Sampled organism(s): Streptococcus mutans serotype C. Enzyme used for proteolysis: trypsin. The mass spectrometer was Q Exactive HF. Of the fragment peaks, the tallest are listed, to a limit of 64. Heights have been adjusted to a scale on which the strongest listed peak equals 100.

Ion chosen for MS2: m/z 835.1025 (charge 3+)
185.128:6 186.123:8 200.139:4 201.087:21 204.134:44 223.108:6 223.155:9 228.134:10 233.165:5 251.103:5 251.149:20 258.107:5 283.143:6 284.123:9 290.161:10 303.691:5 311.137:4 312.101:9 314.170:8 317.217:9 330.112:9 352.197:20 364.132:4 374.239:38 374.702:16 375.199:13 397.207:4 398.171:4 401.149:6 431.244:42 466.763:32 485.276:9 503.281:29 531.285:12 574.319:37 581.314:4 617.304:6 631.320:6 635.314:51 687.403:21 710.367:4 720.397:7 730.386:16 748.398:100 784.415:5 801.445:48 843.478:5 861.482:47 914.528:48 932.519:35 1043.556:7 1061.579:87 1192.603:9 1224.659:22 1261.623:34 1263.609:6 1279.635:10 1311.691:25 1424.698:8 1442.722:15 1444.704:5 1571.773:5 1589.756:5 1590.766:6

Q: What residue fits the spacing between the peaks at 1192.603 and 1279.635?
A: That is a gap of 87.032, so it matches serine (S) (residue mass 87.032).

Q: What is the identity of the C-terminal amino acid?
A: Lysine, written K.

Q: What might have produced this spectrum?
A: HLTPADILAEMSYFLNLAEGLGK (99%)

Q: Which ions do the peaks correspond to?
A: int. LA 185.128, y2-18 186.123, int. LN-28 200.139, int. AE 201.087, y2 204.134, int. SY-28 223.108, a2 223.155, int. LN 228.134, int. SY 251.103, b2 251.149, int. AEG 258.107, int. YF-28 283.143, int. PAD 284.123, int. YF 311.137, int. LAE 314.170, y3 317.217, b3 352.197, y4 374.239, b7(2+) 374.702, int. FLN 375.199, int. PADI 397.207, int. SYF 398.171, b8(2+) 431.244, b9(2+) 466.763, y5-18 485.276, y5 503.281, b10(2+) 531.285, y6 574.319, b6-18 617.304, b12-18(2+) 631.320, b6 635.314, y7 687.403, b7-18 730.386, b7 748.398, y8-17 784.415, y8 801.445, b8-18 843.478, b8 861.482, y9 914.528, b9 932.519, b10-18 1043.556, b11 1192.603, y11 1224.659, b12-18 1261.623, b12 1279.635, y12 1311.691, b13-18 1424.698, y14 1571.773, b14 1589.756, b14+i 1590.766

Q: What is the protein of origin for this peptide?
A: DNA-directed RNA polymerase subunit beta (rpoB, Q8DS46), residues 379 to 401.

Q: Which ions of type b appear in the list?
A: b2, b3, b6, b7, b8, b9, b10, b11, b12 and b14.